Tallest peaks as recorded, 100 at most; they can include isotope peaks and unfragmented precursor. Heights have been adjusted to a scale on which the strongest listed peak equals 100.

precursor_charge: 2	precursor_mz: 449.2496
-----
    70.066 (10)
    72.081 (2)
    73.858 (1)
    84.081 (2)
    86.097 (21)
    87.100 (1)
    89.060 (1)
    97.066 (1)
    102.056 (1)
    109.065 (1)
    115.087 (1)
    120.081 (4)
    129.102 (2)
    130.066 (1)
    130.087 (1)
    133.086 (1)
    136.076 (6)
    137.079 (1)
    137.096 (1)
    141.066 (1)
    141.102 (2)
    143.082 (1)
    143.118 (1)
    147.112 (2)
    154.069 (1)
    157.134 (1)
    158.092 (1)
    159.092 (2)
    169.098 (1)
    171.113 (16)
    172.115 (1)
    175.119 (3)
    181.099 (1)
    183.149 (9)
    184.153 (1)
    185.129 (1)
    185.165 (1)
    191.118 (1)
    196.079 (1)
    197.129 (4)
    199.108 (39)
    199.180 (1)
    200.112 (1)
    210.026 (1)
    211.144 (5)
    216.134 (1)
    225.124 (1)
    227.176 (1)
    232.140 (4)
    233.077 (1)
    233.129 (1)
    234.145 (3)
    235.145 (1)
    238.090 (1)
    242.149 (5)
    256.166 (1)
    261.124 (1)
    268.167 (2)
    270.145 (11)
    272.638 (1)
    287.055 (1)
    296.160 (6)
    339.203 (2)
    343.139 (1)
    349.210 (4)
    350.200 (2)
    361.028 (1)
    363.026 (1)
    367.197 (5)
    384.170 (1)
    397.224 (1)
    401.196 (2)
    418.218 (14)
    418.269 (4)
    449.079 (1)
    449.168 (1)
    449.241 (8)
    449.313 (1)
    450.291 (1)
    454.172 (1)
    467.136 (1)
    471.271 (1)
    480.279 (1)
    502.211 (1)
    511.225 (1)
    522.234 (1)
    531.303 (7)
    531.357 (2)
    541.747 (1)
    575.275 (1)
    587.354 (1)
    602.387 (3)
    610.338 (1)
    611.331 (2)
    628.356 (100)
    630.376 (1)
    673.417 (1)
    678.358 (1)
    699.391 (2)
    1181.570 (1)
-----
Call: [Formyl]-GLAPLWGR (0.85)
Chemical formula: C42H64N12O10
Error: -2.4 ppm
Explained intensity: 76%
Backbone bonds with an ion: 6 of 7
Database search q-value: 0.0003
Protein match: Mitochondrial phosphate carrier protein 3, mitochondrial (MPT3, Q9FMU6)
Residues: 232-239
Protein's organism: Arabidopsis thaliana
Measured neutral mass: 896.485 Da
Peaks accounted for: 70.066 [immonium P] | 86.097 [immonium L/I] | 87.100 [immonium L/I M+1] | 141.102 [int. AP-CO] | 157.134 [int. LA-CO] | 158.092 [y1-NH3+] | 159.092 [immonium W] | 169.098 [int. AP] | 171.113 [a2+] | 172.115 [a2+ M+1] | 175.119 [y1+] | 181.099 [b2-H2O+] | 183.149 [int. PL-CO] | 184.153 [int. PL-CO M+1] | 185.129 [int. LA] | 199.108 [b2+] | 200.112 [b2+ M+1] | 211.144 [int. PL] | 232.140 [y2+] | 242.149 [a3+] | 270.145 [b3+] | 339.203 [a4+] | 350.200 [y6++] | 367.197 [b4+] | 397.224 [int. PLW] | 401.196 [y3-NH3+] | 418.218 [y3+] | 480.279 [b5+] | 531.303 [y4+] | 611.331 [y5-NH3+] | 628.356 [y5+] | 699.391 [y6+]

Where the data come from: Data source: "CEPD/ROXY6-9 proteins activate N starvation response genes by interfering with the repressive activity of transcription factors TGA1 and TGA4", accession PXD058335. The sample was obtained from Arabidopsis thaliana. Digestion was done with trypsin. Instrument for these spectra: Q Exactive HF. Fragment peaks have been charge-reduced to 1+ wherever their charge could be determined.